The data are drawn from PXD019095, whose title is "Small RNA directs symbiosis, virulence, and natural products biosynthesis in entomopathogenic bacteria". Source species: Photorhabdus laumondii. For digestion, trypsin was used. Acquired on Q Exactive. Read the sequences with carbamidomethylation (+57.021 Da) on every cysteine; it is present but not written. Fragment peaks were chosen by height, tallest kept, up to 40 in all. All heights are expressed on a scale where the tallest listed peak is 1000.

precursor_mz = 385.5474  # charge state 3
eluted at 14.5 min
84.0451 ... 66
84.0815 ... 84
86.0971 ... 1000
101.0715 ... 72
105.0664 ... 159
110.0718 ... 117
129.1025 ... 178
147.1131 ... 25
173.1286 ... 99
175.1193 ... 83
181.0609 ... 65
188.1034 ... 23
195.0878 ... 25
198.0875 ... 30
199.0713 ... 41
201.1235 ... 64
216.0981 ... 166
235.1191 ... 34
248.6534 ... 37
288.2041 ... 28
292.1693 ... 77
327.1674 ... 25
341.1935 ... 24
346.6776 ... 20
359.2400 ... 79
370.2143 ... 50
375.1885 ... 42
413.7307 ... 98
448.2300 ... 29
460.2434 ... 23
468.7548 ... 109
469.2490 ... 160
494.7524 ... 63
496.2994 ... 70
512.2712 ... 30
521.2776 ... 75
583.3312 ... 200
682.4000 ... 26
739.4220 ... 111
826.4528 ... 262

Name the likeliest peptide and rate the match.
ISQSGVSHAIR, 99%

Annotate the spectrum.
86.0971 → L/I immonium
826.4528 → y8
583.3312 → y5
216.0981 → int(SQ)
469.2490 → y9-NH3++
110.0718 → H immonium
739.4220 → y7
468.7548 → y9-H2O++
173.1286 → a2
413.7307 → y8++
175.1193 → y1
359.2400 → y3
292.1693 → y5++
521.2776 → y10++
101.0715 → Q immonium
496.2994 → y4
84.0451 → Q-NH3 immonium
201.1235 → b2
370.2143 → y7++
248.6534 → y4++
512.2712 → y10-H2O++
198.0875 → int(SQ-H2O)
288.2041 → y2
682.4000 → y6
188.1034 → int(SQ-CO)

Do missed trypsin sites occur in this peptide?
No missed sites.